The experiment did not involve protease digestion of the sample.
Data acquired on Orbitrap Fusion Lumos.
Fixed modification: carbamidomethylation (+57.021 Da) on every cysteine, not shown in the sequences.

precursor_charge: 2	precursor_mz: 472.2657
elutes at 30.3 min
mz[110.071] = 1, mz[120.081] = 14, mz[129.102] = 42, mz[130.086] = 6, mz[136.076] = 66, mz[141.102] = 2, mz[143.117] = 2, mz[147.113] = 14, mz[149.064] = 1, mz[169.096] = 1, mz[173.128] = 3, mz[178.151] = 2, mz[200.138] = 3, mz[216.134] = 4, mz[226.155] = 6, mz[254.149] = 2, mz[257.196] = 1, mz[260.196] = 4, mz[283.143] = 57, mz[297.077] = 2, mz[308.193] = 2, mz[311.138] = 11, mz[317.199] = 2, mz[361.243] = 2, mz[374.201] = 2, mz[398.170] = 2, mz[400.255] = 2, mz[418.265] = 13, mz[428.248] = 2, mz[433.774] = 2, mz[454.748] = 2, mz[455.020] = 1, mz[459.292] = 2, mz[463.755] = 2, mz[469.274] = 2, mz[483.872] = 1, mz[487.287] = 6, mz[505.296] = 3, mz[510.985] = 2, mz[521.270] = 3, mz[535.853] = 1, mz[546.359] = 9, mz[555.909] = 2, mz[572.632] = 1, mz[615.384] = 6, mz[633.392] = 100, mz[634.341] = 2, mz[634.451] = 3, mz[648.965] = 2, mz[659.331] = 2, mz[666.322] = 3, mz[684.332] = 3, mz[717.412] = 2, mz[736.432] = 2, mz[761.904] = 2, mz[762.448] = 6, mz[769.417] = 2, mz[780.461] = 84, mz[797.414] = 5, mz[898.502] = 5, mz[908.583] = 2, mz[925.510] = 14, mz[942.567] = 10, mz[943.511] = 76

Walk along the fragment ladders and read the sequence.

The neutral mass is 942.517 Da for the 2+ precursor at m/z 472.2657.

y ions in order from the C-terminus, measured from water plus a proton (19.018):
y1 147.113: +128.095 = K
y2 260.196: +113.083 = L/I
y3 361.243: +101.047 = T
y4 418.265: +57.022 = G
y5 546.359: +128.094 = K
y6 633.392: +87.033 = S
y7 780.461: +147.069 = F
MH+ exceeds the last y ion by 163.06, corresponding to Y

b ions: N-terminus first, starting mass one proton (1.007):
b2 311.138: +310.131 = a gap, perhaps F + Y
b3 398.170: +87.032 = S
b? 684.332: +286.162 = an unresolved gap
b? 797.414: +113.082 = L/I
Between the last b ion and the whole peptide (MH+ - H2O): 128.10 = K

With a calculated mass of 942.517 Da, YFSKGTLK is the matched peptide. The ladders do not distinguish L from I.

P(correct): 99%
Fragment matches: immonium F (120.08), y1-H2O (129.10), y1-NH3 (130.09), immonium Y (136.08), y1 (147.11), internal SK (216.13), y2 (260.20), a2 (283.14), y6-H2O++ (308.19), b2 (311.14), y6++ (317.20), y3 (361.24), internal SKGT (374.20), b3 (398.17), y4-H2O (400.26), y4 (418.27), precursor-NH3++ (463.76), y5 (546.36), y6-H2O (615.38), y6 (633.39), b6-H2O (666.32), b6 (684.33), y7-H2O (762.45), a7 (769.42), y7 (780.46), b7 (797.41)